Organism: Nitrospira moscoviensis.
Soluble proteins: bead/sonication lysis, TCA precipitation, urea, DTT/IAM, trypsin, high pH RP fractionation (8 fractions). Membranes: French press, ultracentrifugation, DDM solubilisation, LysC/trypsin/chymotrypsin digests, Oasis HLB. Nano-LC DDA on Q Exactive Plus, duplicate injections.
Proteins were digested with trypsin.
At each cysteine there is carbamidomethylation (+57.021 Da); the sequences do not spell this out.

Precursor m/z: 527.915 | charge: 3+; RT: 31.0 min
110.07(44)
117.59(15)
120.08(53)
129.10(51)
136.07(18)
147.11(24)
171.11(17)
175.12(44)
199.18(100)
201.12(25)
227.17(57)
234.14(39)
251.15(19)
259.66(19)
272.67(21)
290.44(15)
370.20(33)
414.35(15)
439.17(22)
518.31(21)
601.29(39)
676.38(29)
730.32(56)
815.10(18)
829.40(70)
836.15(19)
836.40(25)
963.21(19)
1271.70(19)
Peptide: HLHCPTCGTPFVR
Reliability: 0.90
Not ruled out: n/a
Modified residues: only the fixed ones; Monoisotopic mass: 1580.7340 Da; Explained intensity: 30%; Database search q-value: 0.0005; Measured neutral mass: 1580.723 Da; Order not shown by the fragments: H1-L2, H3-T6, G8-T9, P10-V12
Identified fragments:
120.08 imm F
175.12 y1
110.07 imm H
370.20 b3-H2O
676.38 y6
836.40 y7
518.31 y4
251.15 b2
259.66 y4^2